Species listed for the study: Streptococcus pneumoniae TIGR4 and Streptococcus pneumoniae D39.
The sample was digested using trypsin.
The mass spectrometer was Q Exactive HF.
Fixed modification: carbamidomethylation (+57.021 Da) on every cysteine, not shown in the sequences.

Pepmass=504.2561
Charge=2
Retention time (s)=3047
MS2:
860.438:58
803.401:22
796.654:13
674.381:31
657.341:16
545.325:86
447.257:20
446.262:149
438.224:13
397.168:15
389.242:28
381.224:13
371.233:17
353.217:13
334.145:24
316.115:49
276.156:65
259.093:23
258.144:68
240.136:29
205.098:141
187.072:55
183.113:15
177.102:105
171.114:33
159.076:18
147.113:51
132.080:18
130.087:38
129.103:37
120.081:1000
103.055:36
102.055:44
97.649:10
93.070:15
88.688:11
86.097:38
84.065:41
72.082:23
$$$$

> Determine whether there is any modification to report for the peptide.
No modification to report.

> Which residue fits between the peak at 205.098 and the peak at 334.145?
The spacing of 129.047 matches glutamate (E), whose residue mass is 129.043.

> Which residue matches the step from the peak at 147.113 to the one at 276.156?
The distance between the peaks is 129.043, which fits the residue mass of glutamate (E), 129.043.

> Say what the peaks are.
* 72.082 = imm. V
* 86.097 = imm. L/I
* 102.055 = imm. E
* 120.081 = imm. F
* 129.103 = y1-H2O
* 130.087 = y1-NH3
* 147.113 = y1
* 159.076 = internal GE-CO
* 171.114 = internal GL
* 177.102 = a2
* 187.072 = internal GE
* 205.098 = b2
* 258.144 = y2-H2O
* 259.093 = internal EE
* 276.156 = y2
* 316.115 = internal GEE
* 334.145 = b3
* 371.233 = y3-H2O
* 389.242 = y3
* 446.262 = y4
* 545.325 = y5
* 657.341 = y6-NH3
* 674.381 = y6
* 860.438 = y8

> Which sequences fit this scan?
FGEEVGLEK
Conf.: 99%

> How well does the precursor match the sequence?
Using the theoretical m/z of 504.2558, one obtains an error of +0.5 ppm.